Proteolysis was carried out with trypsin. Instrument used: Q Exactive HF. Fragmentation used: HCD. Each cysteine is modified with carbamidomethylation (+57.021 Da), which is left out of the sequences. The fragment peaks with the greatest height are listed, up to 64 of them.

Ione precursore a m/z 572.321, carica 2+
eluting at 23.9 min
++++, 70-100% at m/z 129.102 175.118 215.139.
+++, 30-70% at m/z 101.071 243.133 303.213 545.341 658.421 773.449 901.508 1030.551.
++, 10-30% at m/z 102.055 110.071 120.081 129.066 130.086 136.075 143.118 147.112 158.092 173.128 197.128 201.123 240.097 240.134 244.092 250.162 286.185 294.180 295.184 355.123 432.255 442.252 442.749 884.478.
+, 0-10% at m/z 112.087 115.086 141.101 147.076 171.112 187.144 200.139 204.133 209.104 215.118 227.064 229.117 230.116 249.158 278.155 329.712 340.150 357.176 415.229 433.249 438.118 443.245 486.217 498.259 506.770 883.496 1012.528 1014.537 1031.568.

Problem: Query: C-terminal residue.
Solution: Arginine, symbol R.

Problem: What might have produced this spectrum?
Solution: IEQDLLEKR (very high)

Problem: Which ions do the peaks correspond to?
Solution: Q immonium 101.07; E immonium 102.06; R-NH3 immonium 112.09; y1-NH3 158.09; y1 175.12; int. DL-CO 201.12; a2 215.14; int. DL 229.12; b2 243.13; int. QD 244.09; y2-NH3 286.19; y2 303.21; y5(2+) 329.71; int. QDL 357.18; y3-NH3 415.23; y3 432.26; y7-H2O(2+) 442.25; y7-NH3(2+) 442.75; b4 486.22; y8-H2O(2+) 506.77; y4 545.34; y5 658.42; y6 773.45; y7-H2O 883.50; y7-NH3 884.48; y7 901.51; y8 1030.55

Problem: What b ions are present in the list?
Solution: b2 and b4.

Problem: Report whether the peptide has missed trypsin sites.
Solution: Total missed: 1 (after K8).

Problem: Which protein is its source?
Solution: Nexilin (Nexn, Q7TPW1), residues 65 to 73.